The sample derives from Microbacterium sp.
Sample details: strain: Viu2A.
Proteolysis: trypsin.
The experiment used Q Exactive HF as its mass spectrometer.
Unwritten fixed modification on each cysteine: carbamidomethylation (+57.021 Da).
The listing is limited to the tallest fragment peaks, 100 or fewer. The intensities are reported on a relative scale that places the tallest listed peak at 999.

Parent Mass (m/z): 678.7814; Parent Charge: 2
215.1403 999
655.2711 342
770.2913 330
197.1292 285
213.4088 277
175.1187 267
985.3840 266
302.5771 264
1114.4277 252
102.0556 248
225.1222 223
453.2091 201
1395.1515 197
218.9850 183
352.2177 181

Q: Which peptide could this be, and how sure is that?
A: EIENTDSDYDR (secure, 99%)

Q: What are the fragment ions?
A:
175.1187,y1
453.2091,y3
655.2711,y5
770.2913,y6
985.3840,y8
1114.4277,y9
225.1222,b2-H2O
102.0556,a1
215.1403,a2

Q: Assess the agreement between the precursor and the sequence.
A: Theoretical m/z 678.7811; mass error +0.4 ppm.

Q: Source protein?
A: Chaperonin GroEL (groL1, A0A4Y3QIR6, Microbacterium testaceum), residues 350 to 360; it is shared, with other genes numbering 4.

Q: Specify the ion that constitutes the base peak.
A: mz=215.1403; ion=a2; description=the first 2 residues (EI), charge 1+, minus CO

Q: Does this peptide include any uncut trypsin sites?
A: No missed cleavages.